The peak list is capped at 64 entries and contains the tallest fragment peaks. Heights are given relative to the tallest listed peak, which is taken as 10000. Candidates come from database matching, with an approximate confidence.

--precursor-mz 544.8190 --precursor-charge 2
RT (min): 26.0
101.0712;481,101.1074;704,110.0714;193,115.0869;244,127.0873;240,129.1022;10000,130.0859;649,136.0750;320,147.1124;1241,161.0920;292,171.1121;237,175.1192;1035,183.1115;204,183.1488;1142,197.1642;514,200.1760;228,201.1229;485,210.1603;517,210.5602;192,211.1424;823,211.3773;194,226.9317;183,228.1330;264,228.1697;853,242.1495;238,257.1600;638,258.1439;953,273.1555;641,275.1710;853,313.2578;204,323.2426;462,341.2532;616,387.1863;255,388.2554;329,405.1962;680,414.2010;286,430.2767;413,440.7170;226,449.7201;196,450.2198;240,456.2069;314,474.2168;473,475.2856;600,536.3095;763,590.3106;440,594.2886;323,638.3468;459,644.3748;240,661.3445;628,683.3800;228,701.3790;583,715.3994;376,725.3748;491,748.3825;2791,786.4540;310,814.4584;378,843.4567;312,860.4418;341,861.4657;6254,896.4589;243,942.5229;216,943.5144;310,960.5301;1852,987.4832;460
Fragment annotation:
ion	m/z
y1-H2O	129.1022
y8	861.4657
y7	748.3825
y9	960.5301
y1	147.1124
y2-NH3	258.1439
b2	228.1697
y2	275.1710
b2-NH3	211.1424
prec-NH3²⁺	536.3095
a1	101.1074
y1-NH3	130.0859
y2-H2O	257.1600
y6	661.3445
b3	341.2532
y4	475.2856
b7	701.3790
b2-H2O	210.1603
internal-IS	201.1229
imm Q	101.0712
b3-H2O	323.2426
y5	590.3106
b8	814.4584
y3	388.2554
y8-H2O	843.4567
y9-NH3	943.5144
internal-ISAD	387.1863
internal-IQ	242.1495
a2	200.1760
b9	942.5229
internal-IS-H2O	183.1115
a3	313.2578
Likeliest peptide: KVISADSIQK
ID confidence: 99%
Formula: C47H85N13O16
Monoisotopic mass: 1087.6237 Da
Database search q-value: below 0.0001
Protein match: Uncharacterized protein (AXG93_1154s1320, A0A176WRB7)
Location: 181-190
Taxon: Marchantia polymorpha
Observed mass: 1087.623 Da
Order taken from the database: none

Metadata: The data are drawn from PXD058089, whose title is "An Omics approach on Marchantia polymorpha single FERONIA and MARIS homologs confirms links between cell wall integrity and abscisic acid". Organism: Marchantia polymorpha. The sample: run type: fraction series; material: thallus with rhizoids; pooled conditions: Tak-1, Tak-2, Mpfer-1, Mpmri-1; extract: strong cation exchange fractionation; fraction: SCX fraction 8. Digestion: trypsin. The peptide ions were fragmented by HCD; the mass spectrometer was Q Exactive Plus.